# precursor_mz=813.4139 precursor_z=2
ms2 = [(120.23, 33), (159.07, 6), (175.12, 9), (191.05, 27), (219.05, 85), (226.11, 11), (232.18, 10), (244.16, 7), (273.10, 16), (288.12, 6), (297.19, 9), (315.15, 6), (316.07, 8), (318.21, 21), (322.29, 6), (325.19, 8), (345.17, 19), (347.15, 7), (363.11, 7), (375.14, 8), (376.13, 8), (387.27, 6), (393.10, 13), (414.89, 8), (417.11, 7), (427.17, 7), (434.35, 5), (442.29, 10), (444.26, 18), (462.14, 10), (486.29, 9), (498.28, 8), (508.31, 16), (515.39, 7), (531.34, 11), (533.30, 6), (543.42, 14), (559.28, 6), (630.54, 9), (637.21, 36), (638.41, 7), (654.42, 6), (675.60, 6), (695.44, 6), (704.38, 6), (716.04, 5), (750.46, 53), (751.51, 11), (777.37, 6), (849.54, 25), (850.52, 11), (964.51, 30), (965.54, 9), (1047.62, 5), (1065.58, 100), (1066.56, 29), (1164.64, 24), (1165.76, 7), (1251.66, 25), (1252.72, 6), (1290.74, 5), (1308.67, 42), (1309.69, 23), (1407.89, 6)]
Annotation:
- y1+, 175.12
- y2+, 322.29
- y4+, 508.31
- y5+, 637.21
- y6+, 750.46
- y7+, 849.54
- y8+, 964.51
- y9+, 1065.58
- y10+, 1164.64
- y11+, 1251.66
- y12+, 1308.67
- y13+, 1407.89
- y13++, 704.38
- b2+, 219.05
- b3+, 318.21
- b4+, 375.14
- b5+, 462.14
- b8+, 777.37
- y9-H2O+, 1047.62
- y12-H2O+, 1290.74
- y13-H2O++, 695.44
- b5-H2O+, 444.26
- b6-H2O+, 543.42
- a2+, 191.05
- a4+, 347.15
- a5+, 434.35
- y5+ M+1, 638.41
- y6+ M+1, 751.51
- y7+ M+1, 850.52
- y8+ M+1, 965.54
- y9+ M+1, 1066.56
- y10+ M+1, 1165.76
- y11+ M+1, 1252.72
- y12+ M+1, 1309.69
Proposed sequence: FAVGSVTDVIEDAFR
Probability: 0.99
Mods: none | Monoisotopic mass: 1624.8097 Da | Share of listed intensity explained: 72% | Protein match: Beta-ketoacyl-[acyl-carrier-protein] synthase III (fabH, A0A1S1P7V4) | Residues: 224-238 | Neutral mass: 1624.813 Da

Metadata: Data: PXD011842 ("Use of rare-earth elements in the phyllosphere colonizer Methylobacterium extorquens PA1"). The sample material stems from Methylorubrum extorquens PA1. Conditions of this sample: strain: PA1; material: bacterial cells. Digest: trypsin. MS/MS on Orbitrap Fusion, fragmentation by HCD. Fragment m/z values are accurate only to about 0.5.